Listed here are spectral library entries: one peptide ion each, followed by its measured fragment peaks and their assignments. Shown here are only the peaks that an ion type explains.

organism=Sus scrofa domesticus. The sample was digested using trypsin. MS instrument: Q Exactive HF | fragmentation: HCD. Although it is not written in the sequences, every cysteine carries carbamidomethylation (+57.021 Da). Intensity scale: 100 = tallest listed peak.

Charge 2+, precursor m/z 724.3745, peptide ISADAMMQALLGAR
104.053[8] (Imm-M)
131.082[8] (internal SA-CO)
158.093[4] (y1-NH3)
159.077[18] (internal SA)
173.129[30] (a2)
175.119[20] (y1)
183.113[33] (b2-H2O)
187.072[10] (internal AD)
201.124[28] (b2)
203.086[6] (internal AM)
246.156[5] (y2)
254.150[16] (b3-H2O)
256.094[3] (internal SAD-H2O)
258.108[14] (internal ADA)
260.106[4] (internal MQ)
272.161[4] (b3)
274.103[38] (internal SAD)
286.152[6] (y3-NH3)
303.178[38] (y3)
313.188[3] (internal QAL)
318.112[8] (internal DAM)
331.143[5] (internal MQA)
345.141[35] (internal SADA)
369.178[5] (b4-H2O)
387.187[11] (b4)
389.150[5] (internal ADAM)
391.147[3] (internal MMQ)
416.262[29] (y4)
430.229[7] (a5)
440.213[4] (b5-H2O)
458.226[6] (b5)
462.184[3] (internal AMMQ)
529.347[25] (y5)
600.383[48] (y6)
711.415[10] (y7-NH3)
728.441[63] (y7)
842.453[4] (y8-NH3)
859.482[100] (y8)
990.522[70] (y9)
1061.561[43] (y10)
1176.587[34] (y11)
1247.623[27] (y12)
1317.629[3] (y13-NH3)
1334.655[25] (y13)
Confidence: confident